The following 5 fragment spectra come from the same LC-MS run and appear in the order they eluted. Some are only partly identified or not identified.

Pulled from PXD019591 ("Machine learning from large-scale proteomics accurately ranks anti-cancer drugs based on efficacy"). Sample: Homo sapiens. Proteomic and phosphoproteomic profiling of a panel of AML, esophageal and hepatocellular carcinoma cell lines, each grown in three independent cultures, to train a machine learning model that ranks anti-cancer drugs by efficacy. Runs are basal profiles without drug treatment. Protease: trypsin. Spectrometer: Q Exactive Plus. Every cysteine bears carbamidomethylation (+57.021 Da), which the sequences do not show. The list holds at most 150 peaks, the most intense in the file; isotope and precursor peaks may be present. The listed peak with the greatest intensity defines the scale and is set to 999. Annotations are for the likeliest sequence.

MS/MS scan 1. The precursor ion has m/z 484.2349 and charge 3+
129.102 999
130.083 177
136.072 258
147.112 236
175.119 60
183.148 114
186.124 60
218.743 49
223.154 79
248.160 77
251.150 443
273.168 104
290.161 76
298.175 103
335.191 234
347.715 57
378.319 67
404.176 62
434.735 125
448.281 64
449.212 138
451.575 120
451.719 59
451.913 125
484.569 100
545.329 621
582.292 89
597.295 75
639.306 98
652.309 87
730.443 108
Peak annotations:
y1 +K: 147.11
y2 +T: 248.16
y3 +S: 335.19
y4 +L: 448.28
y5 +P: 545.33
y5²⁺: 273.17
y7 +GK: 730.44
b2 +HL: 251.15
y1-H2O: 129.10
y1-NH3: 130.08
b4-H3PO4: 449.21
a2: 223.15
parent-H3PO4³⁺: 451.58
int. GK: 186.12
int. PLS: 298.18
parent-H3PO4³⁺ M+1: 451.91
Proposed sequence: HLS[+79.9663]ESSGKPLSTK - 45%; alternatively HLSES[+79.9663]SGKPLSTK - 30%; alternatively HLSESS[+79.9663]GKPLSTK - 25%
Too few site-determining ions to place the modification firmly.
Organism: Homo sapiens

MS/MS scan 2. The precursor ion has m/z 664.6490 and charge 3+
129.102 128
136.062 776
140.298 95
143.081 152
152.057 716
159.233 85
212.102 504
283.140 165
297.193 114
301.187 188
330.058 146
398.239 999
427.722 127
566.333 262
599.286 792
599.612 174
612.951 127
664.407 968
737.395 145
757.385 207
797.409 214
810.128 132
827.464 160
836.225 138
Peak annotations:
y3 +PGK: 301.19
y4 +P: 398.24
y6 +PA: 566.33
b2 +AA: 143.08
y1-H2O: 129.10
b3-H2O: 212.10
b4-H2O: 283.14
b9-H3PO4: 737.40
b18-H3PO4²⁺: 797.41
int. PAK: 297.19
Proposed sequence: AASAPAKGT[+79.9663]PGKGAT[+79.9663]PAPPGK - 75%; alternatively AAS[+79.9663]APAKGTPGKGAT[+79.9663]PAPPGK - 10%
Too few site-determining ions to place the modification firmly.
Organism: Homo sapiens

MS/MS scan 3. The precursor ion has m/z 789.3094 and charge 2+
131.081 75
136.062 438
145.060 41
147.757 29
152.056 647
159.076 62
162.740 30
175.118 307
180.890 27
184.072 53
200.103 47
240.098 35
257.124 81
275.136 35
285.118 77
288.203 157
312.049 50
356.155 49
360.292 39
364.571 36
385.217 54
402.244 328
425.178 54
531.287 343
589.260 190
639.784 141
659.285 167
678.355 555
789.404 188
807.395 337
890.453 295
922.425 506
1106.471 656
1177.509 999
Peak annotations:
y1 +R: 175.12
y2 +L: 288.20
y3 +N: 402.24
y4 +E: 531.29
y5 +F: 678.36
y6 +E: 807.40
y7 +D: 922.43
b2 +GS: 145.06
y3-NH3: 385.22
y9-H3PO4: 1106.47
y10-H3PO4: 1177.51
y10-H3PO4²⁺: 589.26
y11-H3PO4²⁺: 639.78
b3-H2O: 184.07
b4-H2O: 285.12
b5-H2O: 356.16
int. GT-CO: 131.08
int. GT: 159.08
Proposed sequence: GSGTAS[+79.9663]DDEFENLR - 99%
Molecular formula: C60H93N18O30P
Organism: Homo sapiens
Order not shown by the fragments: G1-S2, G3-D7

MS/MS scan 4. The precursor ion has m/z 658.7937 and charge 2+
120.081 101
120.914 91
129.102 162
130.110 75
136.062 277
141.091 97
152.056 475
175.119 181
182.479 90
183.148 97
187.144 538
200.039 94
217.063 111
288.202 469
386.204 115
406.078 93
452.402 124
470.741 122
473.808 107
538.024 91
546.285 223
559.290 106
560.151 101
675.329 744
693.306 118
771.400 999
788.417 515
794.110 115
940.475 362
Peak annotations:
y1 +R: 175.12
y2 +I: 288.20
y4 +EE: 546.29
y5 +E: 675.33
y6 +I: 788.42
Proposed sequence: T[+79.9663]LSM[+15.9949]IEEEIR - 55%; alternatively TLS[+79.9663]M[+15.9949]IEEEIR - 45%
Too few site-determining ions to place the modification firmly.
Organism: Homo sapiens

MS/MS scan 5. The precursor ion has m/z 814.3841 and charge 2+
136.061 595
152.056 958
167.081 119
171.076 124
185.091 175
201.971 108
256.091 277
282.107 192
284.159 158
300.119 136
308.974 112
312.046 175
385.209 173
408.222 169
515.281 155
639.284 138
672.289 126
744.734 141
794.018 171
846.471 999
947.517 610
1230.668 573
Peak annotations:
y3 +NFK: 408.22
y7: 846.47
y8 +T: 947.52
y11 +PSV: 1230.67
y9-NH3²⁺: 515.28
b2-H3PO4: 171.08
b3-H3PO4: 300.12
int. PS-H2O: 167.08
int. PS: 185.09
int. PSV: 284.16
int. PSVT: 385.21
Proposed sequence: S[+79.9663]TEPSVTPDLLNFK - 65%; alternatively ST[+79.9663]EPSVTPDLLNFK - 25%
Too few site-determining ions to place the modification firmly.
Organism: Homo sapiens